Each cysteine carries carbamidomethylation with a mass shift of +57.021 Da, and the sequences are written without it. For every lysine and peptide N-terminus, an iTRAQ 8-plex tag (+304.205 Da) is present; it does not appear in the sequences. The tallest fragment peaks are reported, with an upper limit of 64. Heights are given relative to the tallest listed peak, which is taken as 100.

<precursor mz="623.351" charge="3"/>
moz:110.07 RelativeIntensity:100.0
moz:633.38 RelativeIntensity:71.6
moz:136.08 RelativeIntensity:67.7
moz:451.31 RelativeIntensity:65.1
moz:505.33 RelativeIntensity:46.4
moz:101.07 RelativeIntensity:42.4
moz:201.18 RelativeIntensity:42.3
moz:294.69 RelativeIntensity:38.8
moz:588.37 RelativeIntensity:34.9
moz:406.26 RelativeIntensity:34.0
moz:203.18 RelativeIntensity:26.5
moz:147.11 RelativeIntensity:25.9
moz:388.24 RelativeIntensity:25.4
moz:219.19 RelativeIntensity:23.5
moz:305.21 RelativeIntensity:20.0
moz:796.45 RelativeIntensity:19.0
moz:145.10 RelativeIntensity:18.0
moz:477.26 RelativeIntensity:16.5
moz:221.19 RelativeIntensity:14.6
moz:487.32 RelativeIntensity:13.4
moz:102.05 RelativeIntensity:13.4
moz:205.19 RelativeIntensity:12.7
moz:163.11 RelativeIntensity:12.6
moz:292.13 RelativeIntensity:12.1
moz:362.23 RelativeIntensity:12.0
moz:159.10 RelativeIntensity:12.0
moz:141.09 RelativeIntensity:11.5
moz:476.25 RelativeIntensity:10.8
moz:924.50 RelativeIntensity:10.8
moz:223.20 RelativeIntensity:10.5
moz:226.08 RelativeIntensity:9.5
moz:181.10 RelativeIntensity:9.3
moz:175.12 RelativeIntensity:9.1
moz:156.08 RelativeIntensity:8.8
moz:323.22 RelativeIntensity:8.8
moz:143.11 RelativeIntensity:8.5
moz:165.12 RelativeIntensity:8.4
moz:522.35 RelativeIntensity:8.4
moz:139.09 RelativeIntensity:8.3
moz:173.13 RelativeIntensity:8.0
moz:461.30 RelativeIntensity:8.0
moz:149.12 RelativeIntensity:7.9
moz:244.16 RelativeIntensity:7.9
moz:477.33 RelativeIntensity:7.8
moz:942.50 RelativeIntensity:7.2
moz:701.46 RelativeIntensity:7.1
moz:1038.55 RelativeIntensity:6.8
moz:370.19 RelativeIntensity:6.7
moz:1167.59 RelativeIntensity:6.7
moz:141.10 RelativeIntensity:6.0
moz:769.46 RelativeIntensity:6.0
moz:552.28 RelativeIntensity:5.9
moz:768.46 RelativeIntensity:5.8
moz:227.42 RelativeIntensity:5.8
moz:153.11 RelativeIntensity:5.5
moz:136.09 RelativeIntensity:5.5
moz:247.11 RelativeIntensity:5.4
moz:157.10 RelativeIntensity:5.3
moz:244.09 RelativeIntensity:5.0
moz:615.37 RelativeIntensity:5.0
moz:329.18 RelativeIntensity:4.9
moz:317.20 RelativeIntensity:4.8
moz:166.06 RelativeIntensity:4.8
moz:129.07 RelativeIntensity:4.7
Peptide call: TVQYQNELHK
ID confidence: very strong
Other possibilities: -
Formula: C69[13C]14H134N22[15N]2O24; Intensity explained: 59%; Bonds covered: 9 of 9; Observed mass: 1867.031 Da
Labelled peaks: 110.07 H immonium; 633.38 b3; 136.08 Y immonium; 451.31 y1; 505.33 b2; 101.07 Q immonium; 294.69 y2++; 588.37 y2; 406.26 b1; 305.21 cleaved tag; 796.45 b4; 487.32 b2-H2O; 102.05 E immonium; 292.13 int QY; 924.50 b5; 226.08 int NE-H2O; 477.33 a2; 701.46 y3; 1038.55 b6; 1167.59 b7; 768.46 a4; 244.09 int NE; 615.37 b3-H2O

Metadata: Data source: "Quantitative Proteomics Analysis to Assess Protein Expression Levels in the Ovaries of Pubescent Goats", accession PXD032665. The sample was prepared from Capra hircus. Sample details: strain: Anhui white goat; material: ovary; itraq mix: prepubertal and pubertal ovaries. Proteins were cut into peptides with trypsin. Spectrometer: Q Exactive HF.